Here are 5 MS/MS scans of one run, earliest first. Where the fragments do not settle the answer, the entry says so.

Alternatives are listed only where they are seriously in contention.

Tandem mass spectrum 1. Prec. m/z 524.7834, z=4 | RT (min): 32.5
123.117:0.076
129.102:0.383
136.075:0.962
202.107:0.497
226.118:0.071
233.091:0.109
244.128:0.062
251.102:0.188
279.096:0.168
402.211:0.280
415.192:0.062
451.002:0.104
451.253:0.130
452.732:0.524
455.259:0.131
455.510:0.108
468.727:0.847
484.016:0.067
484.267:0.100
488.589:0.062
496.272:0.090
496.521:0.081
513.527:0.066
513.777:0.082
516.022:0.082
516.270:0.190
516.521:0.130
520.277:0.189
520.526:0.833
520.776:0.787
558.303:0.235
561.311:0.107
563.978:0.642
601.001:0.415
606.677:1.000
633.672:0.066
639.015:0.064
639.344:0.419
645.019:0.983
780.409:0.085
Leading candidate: YDKILAHSRIRGRDQGPN, good
Fragment assignments:
123.117:0.076 [?]
129.102:0.383 [?]
136.075:0.962 [immonium Y]
202.107:0.497 [?]
226.118:0.071 [?]
233.091:0.109 [?]
244.128:0.062 [DK internal]
251.102:0.188 [a2]
279.096:0.168 [b2]
402.211:0.280 [?]
415.192:0.062 [y4]
451.002:0.104 [?]
451.253:0.130 [?]
452.732:0.524 [?]
455.259:0.131 [y16++++]
455.510:0.108 [y16++++ isotope]
468.727:0.847 [?]
484.016:0.067 [y17++++]
484.267:0.100 [y17++++ isotope]
488.589:0.062 [y13+++]
496.272:0.090 [?]
496.521:0.081 [?]
513.527:0.066 [?]
513.777:0.082 [?]
516.022:0.082 [?]
516.270:0.190 [?]
516.521:0.130 [?]
520.277:0.189 [b4]
520.526:0.833 [precursor-NH3++++]
520.776:0.787 [precursor-NH3++++ isotope]
558.303:0.235 [?]
561.311:0.107 [b14+++]
563.978:0.642 [y15+++]
601.001:0.415 [?]
606.677:1.000 [y16+++]
633.672:0.066 [?]
639.015:0.064 [?]
639.344:0.419 [?]
645.019:0.983 [y17+++]
780.409:0.085 [y14-NH3++]

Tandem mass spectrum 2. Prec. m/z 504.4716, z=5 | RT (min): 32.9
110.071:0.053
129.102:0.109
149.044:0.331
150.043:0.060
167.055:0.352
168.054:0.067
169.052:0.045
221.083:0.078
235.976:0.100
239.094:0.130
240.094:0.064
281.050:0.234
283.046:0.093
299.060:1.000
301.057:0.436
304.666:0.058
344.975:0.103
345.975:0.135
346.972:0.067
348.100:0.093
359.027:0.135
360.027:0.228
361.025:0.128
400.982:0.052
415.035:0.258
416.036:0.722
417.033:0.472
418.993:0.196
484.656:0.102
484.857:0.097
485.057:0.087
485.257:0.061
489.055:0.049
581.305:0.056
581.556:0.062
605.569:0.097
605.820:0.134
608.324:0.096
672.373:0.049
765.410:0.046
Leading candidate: VPGQAHAQVTWHKRGGSLPARHQ, tentative
Fragment assignments:
110.071:0.053 [immonium H]
129.102:0.109 [?]
149.044:0.331 [?]
150.043:0.060 [?]
167.055:0.352 [?]
168.054:0.067 [?]
169.052:0.045 [?]
221.083:0.078 [?]
235.976:0.100 [?]
239.094:0.130 [?]
240.094:0.064 [?]
281.050:0.234 [?]
283.046:0.093 [?]
299.060:1.000 [?]
301.057:0.436 [?]
304.666:0.058 [y5++]
344.975:0.103 [?]
345.975:0.135 [?]
346.972:0.067 [?]
348.100:0.093 [?]
359.027:0.135 [?]
360.027:0.228 [?]
361.025:0.128 [?]
400.982:0.052 [?]
415.035:0.258 [?]
416.036:0.722 [?]
417.033:0.472 [?]
418.993:0.196 [?]
484.656:0.102 [y22^5]
484.857:0.097 [y22^5 isotope]
485.057:0.087 [y22^5 2nd isotope]
485.257:0.061 [y22^5 3rd isotope]
489.055:0.049 [?]
581.305:0.056 [?]
581.556:0.062 [?]
605.569:0.097 [?]
605.820:0.134 [?]
608.324:0.096 [y5]
672.373:0.049 [y12++]
765.410:0.046 [y13++]

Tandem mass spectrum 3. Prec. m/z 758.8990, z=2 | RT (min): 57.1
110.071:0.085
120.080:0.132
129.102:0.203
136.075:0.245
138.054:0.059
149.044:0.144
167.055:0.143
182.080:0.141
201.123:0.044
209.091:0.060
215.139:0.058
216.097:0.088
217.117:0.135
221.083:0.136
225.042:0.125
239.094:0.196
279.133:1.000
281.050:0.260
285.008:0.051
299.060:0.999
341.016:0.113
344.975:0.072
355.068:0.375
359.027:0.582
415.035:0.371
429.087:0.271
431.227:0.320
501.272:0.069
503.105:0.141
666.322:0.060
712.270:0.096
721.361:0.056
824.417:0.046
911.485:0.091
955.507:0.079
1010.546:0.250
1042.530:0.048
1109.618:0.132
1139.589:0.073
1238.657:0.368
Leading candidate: VPSPKVSDTVVEPY, good
Fragment assignments:
110.071:0.085 [?]
120.080:0.132 [?]
129.102:0.203 [?]
136.075:0.245 [immonium Y]
138.054:0.059 [?]
149.044:0.144 [?]
167.055:0.143 [?]
182.080:0.141 [y1]
201.123:0.044 [?]
209.091:0.060 [?]
215.139:0.058 [?]
216.097:0.088 [?]
217.117:0.135 [?]
221.083:0.136 [?]
225.042:0.125 [?]
239.094:0.196 [?]
279.133:1.000 [y2]
281.050:0.260 [?]
285.008:0.051 [?]
299.060:0.999 [?]
341.016:0.113 [?]
344.975:0.072 [?]
355.068:0.375 [?]
359.027:0.582 [?]
415.035:0.371 [?]
429.087:0.271 [?]
431.227:0.320 [?]
501.272:0.069 [?]
503.105:0.141 [?]
666.322:0.060 [?]
712.270:0.096 [?]
721.361:0.056 [?]
824.417:0.046 [?]
911.485:0.091 [b9]
955.507:0.079 [?]
1010.546:0.250 [b10]
1042.530:0.048 [?]
1109.618:0.132 [b11]
1139.589:0.073 [?]
1238.657:0.368 [b12]

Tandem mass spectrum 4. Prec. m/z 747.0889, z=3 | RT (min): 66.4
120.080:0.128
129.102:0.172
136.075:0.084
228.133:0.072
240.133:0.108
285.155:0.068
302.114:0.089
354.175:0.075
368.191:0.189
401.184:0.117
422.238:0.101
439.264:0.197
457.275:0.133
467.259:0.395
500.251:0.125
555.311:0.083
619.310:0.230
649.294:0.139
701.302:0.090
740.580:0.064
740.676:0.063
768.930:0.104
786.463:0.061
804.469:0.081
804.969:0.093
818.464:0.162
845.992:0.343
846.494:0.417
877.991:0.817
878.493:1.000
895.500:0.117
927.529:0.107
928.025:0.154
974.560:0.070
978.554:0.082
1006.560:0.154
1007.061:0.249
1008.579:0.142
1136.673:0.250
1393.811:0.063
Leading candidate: GGIGTVPVGRVETGVLKPGM[+15.9949]VVT, tentative
Fragment assignments:
120.080:0.128 [?]
129.102:0.172 [?]
136.075:0.084 [?]
228.133:0.072 [b3]
240.133:0.108 [?]
285.155:0.068 [b4]
302.114:0.089 [PGM[+15.9949] internal]
354.175:0.075 [?]
368.191:0.189 [b5-H2O]
401.184:0.117 [PGM[+15.9949]V internal]
422.238:0.101 [y8-NH3++]
439.264:0.197 [?]
457.275:0.133 [?]
467.259:0.395 [b6-H2O]
500.251:0.125 [PGM[+15.9949]VV internal]
555.311:0.083 [y6-CH4SO]
619.310:0.230 [y6]
649.294:0.139 [?]
701.302:0.090 [?]
740.580:0.064 [?]
740.676:0.063 [?]
768.930:0.104 [?]
786.463:0.061 [?]
804.469:0.081 [?]
804.969:0.093 [?]
818.464:0.162 [?]
845.992:0.343 [y17-CH4SO++]
846.494:0.417 [y17-CH4SO++ isotope]
877.991:0.817 [y17++]
878.493:1.000 [y17++ isotope]
895.500:0.117 [?]
927.529:0.107 [y18++]
928.025:0.154 [y18++ isotope]
974.560:0.070 [y20-CH4SO++]
978.554:0.082 [?]
1006.560:0.154 [y20++]
1007.061:0.249 [y20++ isotope]
1008.579:0.142 [?]
1136.673:0.250 [?]
1393.811:0.063 [?]

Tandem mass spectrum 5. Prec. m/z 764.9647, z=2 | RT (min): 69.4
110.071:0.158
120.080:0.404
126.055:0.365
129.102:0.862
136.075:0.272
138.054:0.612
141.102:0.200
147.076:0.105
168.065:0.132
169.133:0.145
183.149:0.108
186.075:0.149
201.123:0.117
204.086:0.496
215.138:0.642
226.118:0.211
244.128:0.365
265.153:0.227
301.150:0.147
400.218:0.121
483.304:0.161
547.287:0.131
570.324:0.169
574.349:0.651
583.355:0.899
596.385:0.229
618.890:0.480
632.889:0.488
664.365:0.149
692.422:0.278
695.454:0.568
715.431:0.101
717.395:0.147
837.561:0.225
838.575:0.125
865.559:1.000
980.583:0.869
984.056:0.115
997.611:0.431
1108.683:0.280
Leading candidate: GARVVLVAVDKGVFV, firm
Fragment assignments:
110.071:0.158 [?]
120.080:0.404 [immonium F]
126.055:0.365 [?]
129.102:0.862 [?]
136.075:0.272 [?]
138.054:0.612 [?]
141.102:0.200 [?]
147.076:0.105 [?]
168.065:0.132 [?]
169.133:0.145 [?]
183.149:0.108 [?]
186.075:0.149 [?]
201.123:0.117 [?]
204.086:0.496 [?]
215.138:0.642 [?]
226.118:0.211 [?]
244.128:0.365 [DK internal]
265.153:0.227 [y2]
301.150:0.147 [DKG internal]
400.218:0.121 [VDKG internal]
483.304:0.161 [b5]
547.287:0.131 [?]
570.324:0.169 [?]
574.349:0.651 [b12-H2O++]
583.355:0.899 [b12++]
596.385:0.229 [b6]
618.890:0.480 [?]
632.889:0.488 [b13++]
664.365:0.149 [y6]
692.422:0.278 [y13-NH3++]
695.454:0.568 [b7]
715.431:0.101 [?]
717.395:0.147 [?]
837.561:0.225 [a9]
838.575:0.125 [?]
865.559:1.000 [b9]
980.583:0.869 [b10]
984.056:0.115 [?]
997.611:0.431 [?]
1108.683:0.280 [b11]

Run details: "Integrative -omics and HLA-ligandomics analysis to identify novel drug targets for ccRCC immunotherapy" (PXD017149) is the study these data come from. The biological source of the sample is Homo sapiens. Conditions of this sample: material: tumor tissue; clinical group: clear cell renal cell carcinoma; extract: HLA class II peptides (Tü39 and L243 immunoprecipitation). The peptides under study were measured in the absence of a protease digestion step. MS instrument: LTQ Orbitrap | fragmentation: HCD.